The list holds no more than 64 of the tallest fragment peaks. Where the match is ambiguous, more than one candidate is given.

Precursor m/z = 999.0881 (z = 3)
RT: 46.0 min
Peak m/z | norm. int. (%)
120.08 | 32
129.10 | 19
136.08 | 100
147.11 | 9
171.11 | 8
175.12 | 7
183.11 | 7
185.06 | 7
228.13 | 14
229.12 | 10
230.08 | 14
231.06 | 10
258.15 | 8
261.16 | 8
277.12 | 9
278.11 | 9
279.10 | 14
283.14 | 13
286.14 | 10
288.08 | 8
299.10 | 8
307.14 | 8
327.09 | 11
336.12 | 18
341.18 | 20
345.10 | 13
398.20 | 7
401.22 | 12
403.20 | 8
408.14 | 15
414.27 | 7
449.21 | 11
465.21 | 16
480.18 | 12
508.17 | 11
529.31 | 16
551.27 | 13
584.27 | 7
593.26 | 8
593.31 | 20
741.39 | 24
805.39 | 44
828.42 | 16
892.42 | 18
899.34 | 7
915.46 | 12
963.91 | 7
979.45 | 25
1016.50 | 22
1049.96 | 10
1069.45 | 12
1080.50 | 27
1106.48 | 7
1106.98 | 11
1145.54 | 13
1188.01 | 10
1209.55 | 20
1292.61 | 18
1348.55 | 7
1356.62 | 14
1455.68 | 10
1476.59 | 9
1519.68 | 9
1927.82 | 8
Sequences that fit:
  IN[Deamidated]DGGYYDGLYDEYFETSSPDKGM[Oxidation]NK 85%
Modified residues: deamidation on N2 and oxidation on M24 | Molecular formula: C131H183N29O50S | Calculated monoisotopic mass: 2994.2389 Da | Mass error: +1.2 ppm | Backbone bonds with an ion: 16 of 25 | Precursor neutral mass: 2994.242 Da | Order not fixed by the main ion series: I1-N2, D3-Y6, G9-L10, Y11-E13, P20-D21, G23-M24
Assignments: 136.08 -> Imm-Y, 805.39 -> y7, 120.08 -> Imm-F, 1080.50 -> y10, 979.45 -> y9, 741.39 -> y7-64, 1016.50 -> y10-64, 1209.55 -> y11, 593.31 -> y5, 341.18 -> int(PDK), 129.10 -> y1-18, 1292.61 -> y12-64, 892.42 -> y8, 336.12 -> int(YDG), 828.42 -> y8-64, 465.21 -> y4, 529.31 -> y5-64, 408.14 -> int(YDE), 279.10 -> int(YD), 230.08 -> int(DGG), 1356.62 -> y12, 1145.54 -> y11-64, 345.10 -> int(N[Deamidated]DGG), 915.46 -> y9-64, 1069.45 -> b10, 401.22 -> y4-64, 1106.98 -> y19^2+i, 449.21 -> int(YDGL), 1455.68 -> y13-64, 1188.01 -> y20^2, 229.12 -> b2, 286.14 -> int(DGL), 231.06 -> int(N[Deamidated]D), 147.11 -> y1, 278.11 -> int(GGY), 1519.68 -> y13, 1476.59 -> b13, 277.12 -> int(FE), 261.16 -> y2, 403.20 -> y7^2, 288.08 -> int(N[Deamidated]DG), 171.11 -> int(GL), 398.20 -> int(PDKG), 899.34 -> b8, 963.91 -> y16^2, 1106.48 -> y19^2

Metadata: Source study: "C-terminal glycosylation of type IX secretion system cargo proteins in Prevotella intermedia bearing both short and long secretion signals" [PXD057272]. Source organism: Prevotella intermedia ATCC 25611 = DSM 20706. Sample conditions: strain: ATCC 25611; medium: brain-heart infusion and tryptic soy broth with hemin, vitamin K and cysteine; time: 24 h growth. The protease here was trypsin. Source instrument: Orbitrap Fusion Lumos.